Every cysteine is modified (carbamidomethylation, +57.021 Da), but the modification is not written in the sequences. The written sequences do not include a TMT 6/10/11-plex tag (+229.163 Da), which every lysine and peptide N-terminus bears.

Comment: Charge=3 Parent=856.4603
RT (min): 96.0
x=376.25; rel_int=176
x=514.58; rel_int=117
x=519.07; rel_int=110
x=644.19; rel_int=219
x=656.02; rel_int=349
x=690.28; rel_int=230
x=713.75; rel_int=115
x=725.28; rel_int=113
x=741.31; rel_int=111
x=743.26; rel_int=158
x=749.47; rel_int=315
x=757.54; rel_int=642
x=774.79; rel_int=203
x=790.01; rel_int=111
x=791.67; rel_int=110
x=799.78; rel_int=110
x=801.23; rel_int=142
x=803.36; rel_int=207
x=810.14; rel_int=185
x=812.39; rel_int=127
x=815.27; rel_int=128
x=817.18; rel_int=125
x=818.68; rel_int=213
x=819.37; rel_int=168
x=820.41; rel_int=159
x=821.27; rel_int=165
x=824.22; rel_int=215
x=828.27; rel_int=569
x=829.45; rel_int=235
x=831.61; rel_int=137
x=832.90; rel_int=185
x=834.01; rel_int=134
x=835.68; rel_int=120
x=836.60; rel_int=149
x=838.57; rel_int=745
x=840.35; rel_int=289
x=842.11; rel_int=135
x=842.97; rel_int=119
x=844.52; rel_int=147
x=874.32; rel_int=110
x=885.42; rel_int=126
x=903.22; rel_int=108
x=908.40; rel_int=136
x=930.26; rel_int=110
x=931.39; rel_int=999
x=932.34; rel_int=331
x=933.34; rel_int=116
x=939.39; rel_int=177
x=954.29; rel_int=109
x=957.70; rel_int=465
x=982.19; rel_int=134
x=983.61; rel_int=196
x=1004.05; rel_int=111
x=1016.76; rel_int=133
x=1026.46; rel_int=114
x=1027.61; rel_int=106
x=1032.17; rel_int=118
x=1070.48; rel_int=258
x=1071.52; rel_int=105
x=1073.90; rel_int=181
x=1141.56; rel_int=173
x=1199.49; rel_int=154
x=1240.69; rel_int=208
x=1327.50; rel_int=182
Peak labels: 931.39 -> b6; 757.54 -> y7; 828.27 -> y8; 957.70 -> y9; 656.02 -> y6; 932.34 -> b6+i; 749.47 -> b11(2+); 1070.48 -> y10; 829.45 -> y8+i; 690.28 -> b4; 1240.69 -> b9; 803.36 -> b5; 1327.50 -> y12; 939.39 -> y17(2+) or y9-H2O; 1141.56 -> b8; 1199.49 -> y11; 713.75 -> y13(2+); 519.07 -> y5; 1071.52 -> y10+i
Rank 1: LESMLQPLVQELEATHSSLGR
How sure: 99%
Precursor error: -1.4 ppm | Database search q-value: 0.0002

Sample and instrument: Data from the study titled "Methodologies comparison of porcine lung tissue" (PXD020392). Species sampled: Sus scrofa domesticus. Sample details: material: lung tissue; tmt mix: control and hydrogen sulfide inhalation lung samples; fraction: fraction 4. The sample was digested using trypsin. Tandem mass spectra were obtained on Orbitrap Fusion Lumos by means of CID fragmentation. Fragment m/z values are accurate only to about 0.5.